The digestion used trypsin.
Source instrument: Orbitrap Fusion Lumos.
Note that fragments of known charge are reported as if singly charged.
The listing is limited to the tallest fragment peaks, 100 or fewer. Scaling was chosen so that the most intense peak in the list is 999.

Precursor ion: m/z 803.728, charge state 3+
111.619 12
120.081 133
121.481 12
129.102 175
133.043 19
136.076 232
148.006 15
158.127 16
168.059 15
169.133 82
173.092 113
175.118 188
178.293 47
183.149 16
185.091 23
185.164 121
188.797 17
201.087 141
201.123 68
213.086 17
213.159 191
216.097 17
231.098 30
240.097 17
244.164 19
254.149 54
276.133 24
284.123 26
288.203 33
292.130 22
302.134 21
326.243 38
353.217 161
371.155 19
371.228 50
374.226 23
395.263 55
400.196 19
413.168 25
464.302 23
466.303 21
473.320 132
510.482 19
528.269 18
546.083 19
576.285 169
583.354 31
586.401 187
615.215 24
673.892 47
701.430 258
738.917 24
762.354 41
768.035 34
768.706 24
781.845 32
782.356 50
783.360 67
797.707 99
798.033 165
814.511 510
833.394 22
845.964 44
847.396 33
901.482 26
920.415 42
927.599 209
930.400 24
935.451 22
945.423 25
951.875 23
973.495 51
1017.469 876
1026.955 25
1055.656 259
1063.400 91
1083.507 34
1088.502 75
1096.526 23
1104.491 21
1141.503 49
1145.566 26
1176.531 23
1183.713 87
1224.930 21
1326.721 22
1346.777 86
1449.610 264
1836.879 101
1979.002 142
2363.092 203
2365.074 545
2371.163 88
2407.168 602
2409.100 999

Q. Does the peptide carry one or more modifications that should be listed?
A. Yes, it bears carbamidomethylation on C5 and carbamidomethylation on K17.

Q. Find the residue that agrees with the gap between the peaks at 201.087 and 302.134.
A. For a gap of 101.047, the match is threonine (T), with residue mass 101.048.

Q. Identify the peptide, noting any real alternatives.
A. AETEC[Carbamidomethyl]QNTEYQQLLDIK[Carbamidomethyl]IR (confidence 90%)

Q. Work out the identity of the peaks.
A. 175.118 y1, 288.203 y2, 473.320 y3, 586.401 y4, 701.430 y5, 814.511 y6, 927.599 y7, 464.302 y7++, 1055.656 y8, 1183.713 y9, 1346.777 y10, 673.892 y10++, 845.964 y13++, 1979.002 y15, 201.087 b2, 302.134 b3, 1063.400 b9, 583.354 y9-H2O++, 901.482 y14-NH3++, 1096.526 y17-NH3++, 284.123 b3-H2O, 413.168 b4-H2O, 173.092 a2, 133.043 imm. C(cam), 136.076 imm. Y

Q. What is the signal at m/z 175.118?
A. The peak at m/z 175.118 is assigned to y1, which represents the last residue (R), charge 1+.

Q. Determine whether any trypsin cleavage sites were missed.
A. Zero missed sites.

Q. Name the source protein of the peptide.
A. Keratin, type I cytoskeletal 10 (KRT10, P13645, Homo sapiens), residues 423 to 441.